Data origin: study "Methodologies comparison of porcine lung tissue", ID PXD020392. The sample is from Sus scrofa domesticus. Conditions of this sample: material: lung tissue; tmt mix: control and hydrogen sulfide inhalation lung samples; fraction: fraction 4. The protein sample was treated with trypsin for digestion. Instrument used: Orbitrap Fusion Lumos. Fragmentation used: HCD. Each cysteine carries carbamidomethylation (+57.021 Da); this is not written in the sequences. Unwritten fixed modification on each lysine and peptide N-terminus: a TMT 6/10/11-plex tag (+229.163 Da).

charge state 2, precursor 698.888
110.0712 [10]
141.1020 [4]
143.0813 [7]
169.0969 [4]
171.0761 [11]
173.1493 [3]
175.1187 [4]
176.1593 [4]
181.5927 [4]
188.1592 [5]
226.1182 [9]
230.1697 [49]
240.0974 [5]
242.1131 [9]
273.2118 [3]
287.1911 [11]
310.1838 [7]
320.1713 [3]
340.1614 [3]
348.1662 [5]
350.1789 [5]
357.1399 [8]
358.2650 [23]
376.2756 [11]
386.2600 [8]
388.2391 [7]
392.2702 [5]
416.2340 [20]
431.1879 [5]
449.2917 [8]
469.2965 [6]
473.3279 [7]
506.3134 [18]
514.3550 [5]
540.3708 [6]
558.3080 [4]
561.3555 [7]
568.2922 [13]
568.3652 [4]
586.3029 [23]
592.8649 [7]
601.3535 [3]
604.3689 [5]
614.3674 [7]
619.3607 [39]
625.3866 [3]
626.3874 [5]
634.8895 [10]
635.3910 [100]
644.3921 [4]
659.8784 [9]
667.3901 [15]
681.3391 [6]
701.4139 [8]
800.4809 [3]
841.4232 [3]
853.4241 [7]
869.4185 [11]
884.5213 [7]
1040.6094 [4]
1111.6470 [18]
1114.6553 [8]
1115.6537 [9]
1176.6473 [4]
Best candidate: GVM(+15.99)VGM(+15.99)GQK (fairly confident, 90%)
Chemical formula: C53[13C]8H107N13[15N]2O17S2
Backbone bonds with an ion: 4 of 8
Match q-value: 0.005
Peak identities: 230.1697 (tag ion); 287.1911 (b1); 358.2650 (a2); 376.2756 (y1); 386.2600 (b2); 469.2965 (b3-CH4SO); 561.3555 (y3); 568.3652 (b4-CH4SO); 625.3866 (b5-CH4SO); 644.3921 (y4-CH4SO); 701.4139 (y5-CH4SO); 800.4809 (y6-CH4SO)